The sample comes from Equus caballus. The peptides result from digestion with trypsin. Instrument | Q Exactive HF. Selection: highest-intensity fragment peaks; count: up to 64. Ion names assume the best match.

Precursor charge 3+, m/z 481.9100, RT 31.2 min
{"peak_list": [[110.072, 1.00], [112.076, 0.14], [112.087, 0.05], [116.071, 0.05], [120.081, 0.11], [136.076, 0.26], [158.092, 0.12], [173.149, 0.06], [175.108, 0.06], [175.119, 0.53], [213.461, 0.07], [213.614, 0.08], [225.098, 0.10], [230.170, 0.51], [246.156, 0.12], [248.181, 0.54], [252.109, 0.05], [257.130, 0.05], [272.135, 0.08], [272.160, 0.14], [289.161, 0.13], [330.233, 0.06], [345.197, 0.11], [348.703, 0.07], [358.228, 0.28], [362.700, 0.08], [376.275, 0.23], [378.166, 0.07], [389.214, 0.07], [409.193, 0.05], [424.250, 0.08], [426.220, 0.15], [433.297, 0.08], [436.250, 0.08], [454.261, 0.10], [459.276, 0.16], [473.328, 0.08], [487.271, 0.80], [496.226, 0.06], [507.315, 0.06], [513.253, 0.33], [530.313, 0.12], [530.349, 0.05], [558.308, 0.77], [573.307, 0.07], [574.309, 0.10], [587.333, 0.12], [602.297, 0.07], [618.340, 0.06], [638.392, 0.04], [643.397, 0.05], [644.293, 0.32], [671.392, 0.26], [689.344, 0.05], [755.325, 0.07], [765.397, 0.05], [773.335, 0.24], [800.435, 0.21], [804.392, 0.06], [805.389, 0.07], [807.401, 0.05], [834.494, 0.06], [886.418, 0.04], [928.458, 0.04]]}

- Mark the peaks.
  [(175.119, "y1 +R"), (289.161, "y2 +N"), (426.220, "y3 +H"), (213.614, "y3^2"), (513.253, "y4 +S"), (257.130, "y4^2"), (644.293, "y5 +M"), (773.335, "y6 +E"), (886.418, "y7 +L"), (358.228, "b1 +(+229.16)-Q"), (487.271, "b2 +E"), (558.308, "b3 +A"), (671.392, "b4 +L"), (800.435, "b5 +E"), (158.092, "y1-17"), (272.135, "y2-17"), (409.193, "y3-17"), (496.226, "y4-17"), (755.325, "y6-18"), (378.166, "y6-18^2"), (330.233, "a1"), (459.276, "a2"), (530.313, "a3"), (643.397, "a4"), (225.098, "internal SH"), (252.109, "internal HN"), (110.072, "imm(H)"), (112.087, "imm(R-17)"), (230.170, "tag ion")]

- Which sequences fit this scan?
  (+229.16)-QEALEMSHNR (prob. 99%)

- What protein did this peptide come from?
  ClpB family mitochondrial disaggregase (CLPB, A0A5F5Q008), residues 480 to 489.

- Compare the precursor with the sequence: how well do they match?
  The calculated m/z comes out at 481.9119, for an error of -4.0 ppm.

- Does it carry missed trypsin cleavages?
  No missed cleavages.

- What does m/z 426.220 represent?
  It is y3 at m/z 426.220: the last 3 residues (HNR), charge 1+.